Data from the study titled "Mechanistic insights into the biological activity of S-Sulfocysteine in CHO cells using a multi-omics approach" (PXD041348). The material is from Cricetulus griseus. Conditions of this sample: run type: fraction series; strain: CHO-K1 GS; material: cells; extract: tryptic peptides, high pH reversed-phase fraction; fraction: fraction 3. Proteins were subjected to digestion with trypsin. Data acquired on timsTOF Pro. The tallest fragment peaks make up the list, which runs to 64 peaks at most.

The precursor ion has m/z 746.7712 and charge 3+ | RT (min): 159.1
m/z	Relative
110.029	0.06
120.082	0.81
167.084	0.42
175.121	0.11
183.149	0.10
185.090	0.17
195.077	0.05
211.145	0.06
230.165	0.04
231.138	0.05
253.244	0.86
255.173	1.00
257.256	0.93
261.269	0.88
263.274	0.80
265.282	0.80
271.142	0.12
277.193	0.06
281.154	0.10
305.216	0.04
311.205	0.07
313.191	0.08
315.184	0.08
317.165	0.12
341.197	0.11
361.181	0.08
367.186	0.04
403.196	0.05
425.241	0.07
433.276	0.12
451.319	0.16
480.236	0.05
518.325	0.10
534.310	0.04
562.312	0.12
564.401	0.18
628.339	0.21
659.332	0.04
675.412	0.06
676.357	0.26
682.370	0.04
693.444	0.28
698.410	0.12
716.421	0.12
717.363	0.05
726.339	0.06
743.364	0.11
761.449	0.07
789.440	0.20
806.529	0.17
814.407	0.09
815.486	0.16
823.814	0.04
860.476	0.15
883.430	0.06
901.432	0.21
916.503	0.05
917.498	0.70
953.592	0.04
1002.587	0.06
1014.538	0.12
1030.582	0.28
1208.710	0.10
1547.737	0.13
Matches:
  [TMTpro]-QENIAGIPSAFLELK[TMTpro] (99%)
Modified residues: a TMTpro tag on the N-terminus and a TMTpro tag on K15; Calculated monoisotopic mass: 2237.2917 Da; Precursor error: +0.0 ppm; Matched intensity: 31%; Bond coverage: 12 of 14; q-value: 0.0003; Neutral mass: 2237.292 Da; Peptide ends: one end was not made by the enzyme; Residues whose order the peaks leave open: P8-A10
Explained peaks: 120.08 imm(F), 305.22 cleaved tag, 403.20 PSAF internal, 433.28 b_1, 451.32 y_1, 562.31 b_2, 564.40 y_2, 659.33 b_3-NH3, 676.36 b_3, 693.44 y_3, 716.42 y_11-H2O++, 761.45 a_4, 789.44 b_4, 806.53 y_4, 860.48 b_5, 917.50 b_6, 953.59 y_5, 1002.59 a_7, 1030.58 b_7, 1208.71 y_8